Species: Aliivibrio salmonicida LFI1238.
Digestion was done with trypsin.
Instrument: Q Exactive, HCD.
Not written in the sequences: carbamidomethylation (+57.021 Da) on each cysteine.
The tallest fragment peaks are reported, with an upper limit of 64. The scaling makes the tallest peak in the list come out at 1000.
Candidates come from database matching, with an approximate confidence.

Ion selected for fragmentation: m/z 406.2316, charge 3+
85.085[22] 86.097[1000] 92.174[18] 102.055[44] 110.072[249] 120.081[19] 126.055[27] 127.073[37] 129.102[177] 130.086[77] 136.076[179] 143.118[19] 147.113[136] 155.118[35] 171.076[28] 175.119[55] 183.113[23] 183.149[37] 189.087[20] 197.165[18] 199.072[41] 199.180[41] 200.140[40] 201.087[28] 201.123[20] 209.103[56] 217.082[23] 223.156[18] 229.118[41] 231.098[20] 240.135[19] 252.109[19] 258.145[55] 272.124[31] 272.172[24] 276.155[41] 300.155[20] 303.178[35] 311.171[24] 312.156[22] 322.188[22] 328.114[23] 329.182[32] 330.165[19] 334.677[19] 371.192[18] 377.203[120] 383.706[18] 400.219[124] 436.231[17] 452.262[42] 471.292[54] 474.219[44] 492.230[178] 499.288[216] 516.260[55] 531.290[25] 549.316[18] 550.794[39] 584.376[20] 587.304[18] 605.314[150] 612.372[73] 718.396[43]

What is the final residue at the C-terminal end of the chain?
The residue is lysine (K).

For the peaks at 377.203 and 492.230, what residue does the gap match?
The gap amounts to 115.027; the matching residue is aspartate (D) at residue mass 115.027.

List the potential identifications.
* KAEAVLLDTEK 99%

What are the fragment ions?
y1 147.113, y2 276.155, y3 377.203, y4 492.230, y5 605.314, y6 718.396, b2 200.140, b3 329.182, b4 400.219, b5 499.288, b6 612.372, y1-H2O 129.102, y1-NH3 130.086, y2-H2O 258.145, y4-H2O 474.219, y5-H2O 587.304, b2-NH3 183.113, b3-H2O 311.171, b3-NH3 312.156, a5 471.292, a6 584.376, internal DT-CO 189.087, internal DT-H2O 199.072, internal AE 201.087, internal LD-CO 201.123, internal DT 217.082, internal LD 229.118, internal TE 231.098, internal AEA 272.124, internal EAV 300.155, internal LDT 330.165, internal AEAV 371.192, imm. L/I 86.097, imm. E 102.055

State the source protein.
Aminotransferase (aspC, B6EMI6), residues 54 to 64.

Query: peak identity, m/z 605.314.
Assignment for m/z 605.314: y5, i.e. the last 5 residues (LDTEK), charge 1+.

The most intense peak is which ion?
The peak at m/z 86.097 is assigned to imm. L/I, which represents the immonium ion of leucine or isoleucine.